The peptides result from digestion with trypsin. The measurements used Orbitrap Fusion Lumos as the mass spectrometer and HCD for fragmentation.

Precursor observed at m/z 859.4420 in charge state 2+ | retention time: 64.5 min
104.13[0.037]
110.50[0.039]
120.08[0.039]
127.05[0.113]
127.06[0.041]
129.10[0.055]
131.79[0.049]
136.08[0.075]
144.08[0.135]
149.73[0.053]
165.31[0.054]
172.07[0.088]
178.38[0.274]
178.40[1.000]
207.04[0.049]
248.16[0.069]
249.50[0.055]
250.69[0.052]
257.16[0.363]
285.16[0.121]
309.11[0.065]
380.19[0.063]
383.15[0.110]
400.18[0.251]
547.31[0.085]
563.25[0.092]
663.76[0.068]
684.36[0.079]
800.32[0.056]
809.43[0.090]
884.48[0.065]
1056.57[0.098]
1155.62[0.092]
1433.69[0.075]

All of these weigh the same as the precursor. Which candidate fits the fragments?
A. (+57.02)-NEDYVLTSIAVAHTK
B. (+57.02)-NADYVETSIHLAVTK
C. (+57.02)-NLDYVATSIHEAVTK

Candidate C.

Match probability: 0.85
Interpreted peaks:
m/z 248.16: y2
m/z 547.31: y5
m/z 684.36: y6
m/z 884.48: y8
m/z 1056.57: y10
m/z 1155.62: y11
m/z 172.07: b1
m/z 285.16: b2
m/z 400.18: b3
m/z 563.25: b4
m/z 129.10: y1-18
m/z 383.15: b3-17
m/z 144.08: a1
m/z 257.16: a2
m/z 380.19: IHE internal
m/z 136.08: Imm-Y